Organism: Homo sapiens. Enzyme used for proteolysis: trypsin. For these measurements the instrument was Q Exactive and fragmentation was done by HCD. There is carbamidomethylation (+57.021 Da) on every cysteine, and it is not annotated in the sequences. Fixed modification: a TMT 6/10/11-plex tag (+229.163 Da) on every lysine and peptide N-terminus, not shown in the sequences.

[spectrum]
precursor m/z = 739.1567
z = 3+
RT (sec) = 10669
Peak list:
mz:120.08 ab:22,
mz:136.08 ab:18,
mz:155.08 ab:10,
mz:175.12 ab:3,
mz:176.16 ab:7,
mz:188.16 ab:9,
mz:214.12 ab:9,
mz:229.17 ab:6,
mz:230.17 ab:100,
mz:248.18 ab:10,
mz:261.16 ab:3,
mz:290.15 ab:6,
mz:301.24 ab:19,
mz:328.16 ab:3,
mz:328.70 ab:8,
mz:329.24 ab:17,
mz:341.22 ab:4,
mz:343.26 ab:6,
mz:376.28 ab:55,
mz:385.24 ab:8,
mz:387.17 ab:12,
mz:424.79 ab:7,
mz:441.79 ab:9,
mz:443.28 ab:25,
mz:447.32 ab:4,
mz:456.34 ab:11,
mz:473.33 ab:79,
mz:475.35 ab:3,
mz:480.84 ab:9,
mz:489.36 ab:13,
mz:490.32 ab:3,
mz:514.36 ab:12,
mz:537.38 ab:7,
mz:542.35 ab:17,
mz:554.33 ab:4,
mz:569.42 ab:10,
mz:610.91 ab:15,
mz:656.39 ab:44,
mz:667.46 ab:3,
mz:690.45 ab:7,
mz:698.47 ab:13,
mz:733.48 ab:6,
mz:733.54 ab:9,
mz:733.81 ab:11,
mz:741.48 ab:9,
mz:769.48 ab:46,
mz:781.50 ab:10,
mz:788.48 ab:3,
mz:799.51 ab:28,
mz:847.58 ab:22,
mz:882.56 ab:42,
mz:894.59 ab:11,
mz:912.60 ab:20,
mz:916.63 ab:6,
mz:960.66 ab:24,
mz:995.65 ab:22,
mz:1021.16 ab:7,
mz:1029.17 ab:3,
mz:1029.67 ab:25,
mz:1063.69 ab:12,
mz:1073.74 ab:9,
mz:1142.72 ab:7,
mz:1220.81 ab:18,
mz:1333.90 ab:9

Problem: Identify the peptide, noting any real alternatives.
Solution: VNVNLLIFLLNKK
Match confidence: secure, 99%
Next best: none

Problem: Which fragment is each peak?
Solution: 230.17 is whole tag, 376.28 is y1+, 769.48 is b5+, 656.39 is b4+, 882.56 is b6+, 443.28 is b2+, 960.66 is y4+, 847.58 is y3+, 120.08 is imm F, 995.65 is b7+, 301.24 is a1+, 1220.81 is y6+, 542.35 is b3+, 329.24 is b1+, 610.91 is y6++, 514.36 is a3+, 733.81 is precursor-NH3+++ isotope, 1073.74 is y5+, 214.12 is int NV, 733.54 is y2+, 1333.90 is y7+, 480.84 is y4++, 741.48 is a5+, 1142.72 is b8+, 537.38 is y5++, 733.48 is precursor-NH3+++, 341.22 is int NLL, 328.16 is int NVN, 667.46 is y7++, 261.16 is int IF